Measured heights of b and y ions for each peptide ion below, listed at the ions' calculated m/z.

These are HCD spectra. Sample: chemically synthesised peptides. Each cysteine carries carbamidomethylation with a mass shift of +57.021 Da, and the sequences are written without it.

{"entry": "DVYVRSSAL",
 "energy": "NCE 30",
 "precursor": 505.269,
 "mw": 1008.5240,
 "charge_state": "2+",
 "moz": [132.102, 203.139, 215.103, 378.166, 398.222, 533.304, 632.373, 795.436, 807.400, 878.437],
 "height": [13, 6, 22, 4, 6, 17, 31, 100, 5, 11],
 "ann": ["y1", "y2", "b2", "b3", "y7^2", "y5", "y6", "y7", "b7", "b8"]}

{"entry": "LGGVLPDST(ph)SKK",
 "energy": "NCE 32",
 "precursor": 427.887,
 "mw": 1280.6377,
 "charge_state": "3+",
 "moz": [147.113, 171.113, 228.134, 275.208, 327.203, 362.240, 421.686, 440.287, 478.228, 842.366, 955.450],
 "height": [32, 48, 30, 7, 39, 21, 42, 12, 10, 100, 9],
 "ann": ["y1", "b2", "b3", "y2", "b4", "y3", "y7^2", "b5", "y8^2", "y7", "y8"]}

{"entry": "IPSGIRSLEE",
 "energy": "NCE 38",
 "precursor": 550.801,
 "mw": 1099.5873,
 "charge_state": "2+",
 "moz": [148.060, 211.144, 277.103, 355.198, 356.211, 494.259, 633.320, 711.415, 746.404, 803.426, 890.458, 987.511],
 "height": [9, 4, 1, 1, 3, 18, 5, 6, 3, 29, 100, 40],
 "ann": ["y1", "b2", "y2", "b4", "b7^2", "y9^2", "y5", "b7", "y6", "y7", "y8", "y9"]}

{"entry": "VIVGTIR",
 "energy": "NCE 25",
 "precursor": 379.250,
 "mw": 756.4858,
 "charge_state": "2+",
 "moz": [175.119, 213.160, 273.174, 389.251, 446.272, 545.341, 658.425],
 "height": [2, 21, 1, 1, 24, 100, 8],
 "ann": ["y1", "b2", "y5^2", "y3", "y4", "y5", "y6"]}

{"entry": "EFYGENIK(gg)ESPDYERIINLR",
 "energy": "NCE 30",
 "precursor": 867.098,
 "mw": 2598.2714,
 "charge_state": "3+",
 "moz": [175.119, 277.118, 440.182, 538.814, 644.854, 688.370, 752.891, 853.373, 873.960, 930.502, 987.524, 1052.045, 1076.621, 1080.556, 1162.088],
 "height": [7, 23, 2, 20, 22, 50, 51, 3, 100, 28, 60, 19, 4, 73, 37],
 "ann": ["y1", "b2", "b3", "y8^2", "y10^2", "y11^2", "y12^2", "b7", "y13^2", "y14^2", "y15^2", "y16^2", "y8", "y17^2", "y18^2"]}

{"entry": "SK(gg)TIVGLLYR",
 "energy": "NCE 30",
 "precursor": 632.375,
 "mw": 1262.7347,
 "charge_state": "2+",
 "moz": [175.119, 330.177, 338.182, 431.225, 451.266, 544.309, 564.350, 588.859, 621.372, 643.377, 720.440, 813.483, 833.524, 934.572],
 "height": [7, 24, 7, 16, 10, 5, 4, 7, 41, 8, 43, 4, 33, 100],
 "ann": ["y1", "b2", "y2", "b3", "y3", "b4", "y4", "y9^2", "y5", "b5", "y6", "b7", "y7", "y8"]}

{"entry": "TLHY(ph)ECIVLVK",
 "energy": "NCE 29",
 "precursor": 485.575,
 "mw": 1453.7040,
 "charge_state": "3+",
 "moz": [147.113, 215.139, 229.670, 246.181, 286.213, 298.117, 352.198, 359.265, 362.639, 366.228, 442.654, 458.334, 499.196, 571.418, 595.228, 620.793, 677.335, 724.270, 731.448, 884.301, 997.385, 1096.453, 1103.521],
 "height": [47, 5, 4, 47, 1, 2, 10, 50, 7, 2, 23, 100, 5, 23, 11, 20, 15, 31, 8, 66, 22, 9, 2],
 "ann": ["y1", "b2", "y4^2", "y2", "y5^2", "b4^2", "b3", "y3", "b5^2", "y6^2", "b6^2", "y4", "b7^2", "y5", "b4", "y9^2", "y10^2", "b5", "y6", "b6", "b7", "b8", "y8"]}

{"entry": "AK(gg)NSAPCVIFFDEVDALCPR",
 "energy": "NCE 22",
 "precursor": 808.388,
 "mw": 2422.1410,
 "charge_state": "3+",
 "moz": [272.172, 432.202, 528.269, 545.286, 586.294, 601.803, 611.282, 616.324, 684.816, 731.350, 732.851, 797.372, 830.419, 846.906, 919.434, 939.938, 942.446, 959.461, 996.480, 1055.530, 1074.488, 1221.557, 1368.625],
 "height": [46, 100, 25, 35, 63, 16, 17, 21, 13, 80, 15, 30, 35, 15, 28, 14, 28, 19, 17, 42, 48, 34, 29],
 "ann": ["y2", "y3", "b9^2", "y4", "b5", "b10^2", "y10^2", "y5", "y11^2", "y6", "b12^2", "b13^2", "y7", "b14^2", "y15^2", "b16^2", "b8", "y8", "b17^2", "b9", "y9", "y10", "y11"]}

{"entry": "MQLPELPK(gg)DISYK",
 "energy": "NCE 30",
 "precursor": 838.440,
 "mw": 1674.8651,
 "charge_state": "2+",
 "moz": [147.113, 260.106, 310.176, 373.190, 397.208, 482.759, 510.292, 539.301, 599.286, 625.319, 652.348, 708.890, 712.370, 867.457, 964.510, 1077.594, 1206.636, 1303.689, 1416.773],
 "height": [3, 100, 2, 25, 5, 5, 5, 4, 3, 4, 48, 19, 4, 2, 57, 17, 6, 85, 11],
 "ann": ["y1", "b2", "y2", "b3", "y3", "y7^2", "y4", "y8^2", "b5", "y5", "y10^2", "y11^2", "b6", "y6", "y7", "y8", "y9", "y10", "y11"]}

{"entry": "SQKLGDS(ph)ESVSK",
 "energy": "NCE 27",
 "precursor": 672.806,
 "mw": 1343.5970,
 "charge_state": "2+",
 "moz": [147.113, 216.098, 234.145, 333.213, 344.193, 420.245, 457.277, 514.298, 549.288, 565.260, 629.325, 716.286, 888.335, 1001.419, 1111.467, 1129.514, 1198.499],
 "height": [17, 60, 50, 9, 31, 17, 79, 10, 9, 100, 27, 20, 87, 87, 14, 31, 8],
 "ann": ["y1", "b2", "y2", "y3", "b3", "y4", "b4", "b5", "y5", "y10^2", "b6", "y6", "y8", "y9", "b10", "y10", "b11"]}

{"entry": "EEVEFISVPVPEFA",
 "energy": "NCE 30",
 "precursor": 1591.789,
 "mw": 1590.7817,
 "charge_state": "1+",
 "moz": [237.123, 259.092, 358.161, 463.219, 487.203, 634.272, 659.340, 747.356, 758.408, 834.388, 933.456],
 "height": [9, 9, 10, 100, 16, 14, 24, 6, 5, 3, 3],
 "ann": ["y2", "b2", "b3", "y4", "b4", "b5", "y6", "b6", "y7", "b7", "b8"]}

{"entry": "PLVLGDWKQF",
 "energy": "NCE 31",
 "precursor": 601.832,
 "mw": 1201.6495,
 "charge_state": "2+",
 "moz": [166.086, 211.144, 294.145, 310.213, 422.240, 423.297, 519.293, 595.345, 608.319, 780.367, 893.452, 909.519, 992.520, 1105.604],
 "height": [4, 100, 10, 46, 11, 7, 4, 10, 8, 19, 23, 9, 24, 7],
 "ann": ["y1", "b2", "y2", "b3", "y3", "b4", "b9^2", "b6", "y4", "y6", "y7", "b8", "y8", "y9"]}